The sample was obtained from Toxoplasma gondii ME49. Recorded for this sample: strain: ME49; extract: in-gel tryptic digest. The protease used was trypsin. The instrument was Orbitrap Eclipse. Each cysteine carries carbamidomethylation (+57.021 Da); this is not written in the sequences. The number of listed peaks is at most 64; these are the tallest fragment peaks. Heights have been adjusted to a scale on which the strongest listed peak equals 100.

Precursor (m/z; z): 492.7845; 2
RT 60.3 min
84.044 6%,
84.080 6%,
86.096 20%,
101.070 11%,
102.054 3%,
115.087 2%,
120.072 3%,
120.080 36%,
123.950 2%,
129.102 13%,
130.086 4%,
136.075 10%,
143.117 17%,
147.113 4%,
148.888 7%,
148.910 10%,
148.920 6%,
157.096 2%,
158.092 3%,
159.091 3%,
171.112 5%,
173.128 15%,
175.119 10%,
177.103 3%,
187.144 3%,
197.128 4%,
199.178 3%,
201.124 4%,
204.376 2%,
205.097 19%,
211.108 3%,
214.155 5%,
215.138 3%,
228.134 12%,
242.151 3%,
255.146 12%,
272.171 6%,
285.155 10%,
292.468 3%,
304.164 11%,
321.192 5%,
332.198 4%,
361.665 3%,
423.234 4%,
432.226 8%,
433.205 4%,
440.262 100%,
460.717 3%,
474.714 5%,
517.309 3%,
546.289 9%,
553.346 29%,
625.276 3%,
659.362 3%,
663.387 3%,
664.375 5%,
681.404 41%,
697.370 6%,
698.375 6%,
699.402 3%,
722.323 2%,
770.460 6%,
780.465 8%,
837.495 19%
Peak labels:
  175.12 y_1 +R
  272.17 y_2 +P
  440.26 y_4 +PA
  553.35 y_5 +I
  681.40 y_6 +Q
  780.47 y_7 +V
  837.50 y_8 +G
  205.10 b_2 +FG
  304.16 b_3 +V
  432.23 b_4 +Q
  158.09 y_1-17
  255.15 y_2-17
  423.23 y_4-17
  664.38 y_6-17
  177.10 a_2
  129.10 internal GV-28
  157.10 internal GV
  214.16 internal QI-28
  228.13 internal VQ
  242.15 internal QI
  285.16 internal GVQ
  84.04 imm Q-17
  86.10 imm L/I
  101.07 imm Q
  120.08 imm F
Putative peptide: FGVQIPAPR
How sure: firm, 99%
Modifications: none | Elemental formula: C46H73N13O11 | Calculated mass: 983.5553 Da | Mass error: -0.8 ppm | Matched intensity: 68% | Bond coverage: 7 of 8 | Source protein: Doublecortin domain-containing protein (TGME49_256030, A0A125YHL5) | Neutral mass: 983.554 Da | Stretches of unproven order: P6-A7